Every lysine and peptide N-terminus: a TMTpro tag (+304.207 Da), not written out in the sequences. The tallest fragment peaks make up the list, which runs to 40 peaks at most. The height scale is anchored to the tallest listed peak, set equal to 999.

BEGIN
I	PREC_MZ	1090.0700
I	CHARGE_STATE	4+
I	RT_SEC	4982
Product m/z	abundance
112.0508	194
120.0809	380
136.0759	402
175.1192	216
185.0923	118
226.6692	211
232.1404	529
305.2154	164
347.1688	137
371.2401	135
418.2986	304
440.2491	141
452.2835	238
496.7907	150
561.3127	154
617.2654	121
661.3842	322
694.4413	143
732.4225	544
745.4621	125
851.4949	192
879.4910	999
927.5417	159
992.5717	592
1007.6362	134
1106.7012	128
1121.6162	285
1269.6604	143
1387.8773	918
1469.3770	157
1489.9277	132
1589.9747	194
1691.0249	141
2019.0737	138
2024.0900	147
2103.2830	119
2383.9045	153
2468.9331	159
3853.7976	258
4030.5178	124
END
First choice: INEAFIEM[Oxidation]ATTEDAQAAVDYYTTTPALVFGKPVR
Probability correct: 0.90
Modified residues: oxidation on M8 | Precursor mass error: +0.6 ppm | Share of listed intensity explained: 64% | Bond coverage: 14 of 33 | Protein match: Matrin-3 (MATR3, P43243) | Residues: 434-467 | Neutral mass: 4356.251 Da | Order taken from the database: N2-E3, M8-Y20, P25-L27, F29-K31, P32-V33
Identified fragments: y1 = 175.12, y3 = 371.24, y6 = 1007.64, y7 = 1106.70, y10 = 1387.88, y10++ = 694.44, y12 = 1589.97, y13 = 1691.02, y14++ = 927.54, b1 = 418.30, b3 = 661.38, b4 = 732.42, b5 = 879.49, b6 = 992.57, b7 = 1121.62, a5 = 851.49, imm. F = 120.08, imm. Y = 136.08, whole tag = 305.22

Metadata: Origin (species): Homo sapiens. The sample: strain: LNCaP; material: nuclear lysate. Protease for the digest: trypsin. Spectra were recorded on Orbitrap Exploris 480 using HCD fragmentation.